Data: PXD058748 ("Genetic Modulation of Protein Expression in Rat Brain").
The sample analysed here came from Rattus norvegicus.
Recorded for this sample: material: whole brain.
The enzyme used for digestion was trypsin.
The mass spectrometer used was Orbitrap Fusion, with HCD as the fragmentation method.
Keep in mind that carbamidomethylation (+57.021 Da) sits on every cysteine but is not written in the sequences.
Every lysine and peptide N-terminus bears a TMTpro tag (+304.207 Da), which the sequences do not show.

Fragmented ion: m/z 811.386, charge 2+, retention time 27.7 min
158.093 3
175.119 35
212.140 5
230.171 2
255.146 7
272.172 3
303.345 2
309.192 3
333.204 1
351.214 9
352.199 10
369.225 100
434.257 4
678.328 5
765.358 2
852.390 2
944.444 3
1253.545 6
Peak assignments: 175.119 -> y1, 272.172 -> y2, 369.225 -> y3, 944.444 -> y10, 434.257 -> b1, 678.328 -> b3, 765.358 -> b4, 852.390 -> b5, 1253.545 -> b10, 158.093 -> y1-NH3, 255.146 -> y2-NH3, 351.214 -> y3-H2O, 352.199 -> y3-NH3
Best match: EEDSSAGTGDPPR (very high)
Modifications: only the fixed ones; Theoretical neutral mass: 1620.7552 Da; Share of listed intensity explained: 94%; From protein: Ubiquitin carboxyl-terminal hydrolase (Usp5, A6ILL7); Residues: 81-93